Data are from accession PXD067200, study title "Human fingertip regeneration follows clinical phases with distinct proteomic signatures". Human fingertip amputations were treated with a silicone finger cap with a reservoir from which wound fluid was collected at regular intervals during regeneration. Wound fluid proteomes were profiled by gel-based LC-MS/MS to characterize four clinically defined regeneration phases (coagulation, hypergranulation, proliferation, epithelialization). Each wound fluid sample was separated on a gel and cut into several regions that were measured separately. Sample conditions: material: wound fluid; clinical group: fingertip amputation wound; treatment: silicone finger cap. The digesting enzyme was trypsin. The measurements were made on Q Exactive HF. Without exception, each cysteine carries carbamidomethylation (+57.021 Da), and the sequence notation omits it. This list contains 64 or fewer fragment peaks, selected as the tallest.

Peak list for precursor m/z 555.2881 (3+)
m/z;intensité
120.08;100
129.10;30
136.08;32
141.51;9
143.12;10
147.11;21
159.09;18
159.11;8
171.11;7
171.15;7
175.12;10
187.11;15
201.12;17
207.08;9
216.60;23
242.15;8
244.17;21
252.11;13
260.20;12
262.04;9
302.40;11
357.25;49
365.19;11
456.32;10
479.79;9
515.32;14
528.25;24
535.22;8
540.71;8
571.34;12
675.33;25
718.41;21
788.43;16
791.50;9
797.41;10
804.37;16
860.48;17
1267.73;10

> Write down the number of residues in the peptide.
14 residues in total.

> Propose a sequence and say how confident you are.
HNLYFEAAFDVPLK (0.99)

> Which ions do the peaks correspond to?
120.08 immonium F, 357.25 y3, 136.08 immonium Y, 129.10 y1-H2O, 675.33 b5, 528.25 b4, 718.41 y6, 147.11 y1, 860.48 y8, 804.37 b6, 252.11 b2, 260.20 y2, 571.34 y5, 365.19 b3, 456.32 y4